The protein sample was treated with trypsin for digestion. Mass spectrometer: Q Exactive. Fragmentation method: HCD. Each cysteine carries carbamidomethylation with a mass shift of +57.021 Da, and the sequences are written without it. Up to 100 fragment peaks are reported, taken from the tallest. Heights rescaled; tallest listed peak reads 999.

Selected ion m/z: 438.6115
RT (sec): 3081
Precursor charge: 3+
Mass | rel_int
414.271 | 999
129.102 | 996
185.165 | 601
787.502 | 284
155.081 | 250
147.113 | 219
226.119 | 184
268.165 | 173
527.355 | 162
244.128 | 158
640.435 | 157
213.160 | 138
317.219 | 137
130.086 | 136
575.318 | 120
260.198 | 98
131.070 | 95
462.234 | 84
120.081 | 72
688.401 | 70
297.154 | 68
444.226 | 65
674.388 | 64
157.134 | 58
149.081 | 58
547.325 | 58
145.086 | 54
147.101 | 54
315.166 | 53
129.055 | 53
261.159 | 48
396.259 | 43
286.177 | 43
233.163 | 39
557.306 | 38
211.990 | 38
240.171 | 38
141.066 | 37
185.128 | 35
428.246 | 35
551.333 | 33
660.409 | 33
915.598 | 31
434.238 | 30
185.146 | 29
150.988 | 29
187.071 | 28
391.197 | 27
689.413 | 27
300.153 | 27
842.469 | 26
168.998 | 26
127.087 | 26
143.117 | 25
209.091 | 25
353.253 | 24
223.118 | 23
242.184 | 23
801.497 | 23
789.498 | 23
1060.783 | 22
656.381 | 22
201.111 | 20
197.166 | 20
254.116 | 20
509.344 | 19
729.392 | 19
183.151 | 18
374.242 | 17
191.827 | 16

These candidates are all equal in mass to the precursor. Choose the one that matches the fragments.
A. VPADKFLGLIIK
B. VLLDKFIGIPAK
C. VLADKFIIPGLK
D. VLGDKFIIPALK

C, i.e. VLADKFIIPGLK. Matched b and y ion counts: 3 for A, 3 for B, 11 for C and 4 for D.

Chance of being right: 0.99
Matched peaks: y4 (414.271), y1-H2O (129.102), a2 (185.165), y7 (787.502), PG internal (155.081), y1 (147.113), IPG internal (268.165), y5 (527.355), DK internal (244.128), y6 (640.435), b2 (213.160), y3 (317.219), y1-NH3 (130.086), y2 (260.198), ADKF internal (462.234), immonium F (120.081), b6 (674.388), LA-CO internal (157.134), ADK internal (315.166), FI internal (261.159), y4-H2O (396.259), FI-CO internal (233.163), LA internal (185.128), y10 2+ (551.333), y8 (915.598), AD internal (187.071), DKF internal (391.197), LAD internal (300.153), PG-CO internal (127.087), y2-H2O (242.184), b6-H2O (656.381), FII internal (374.242)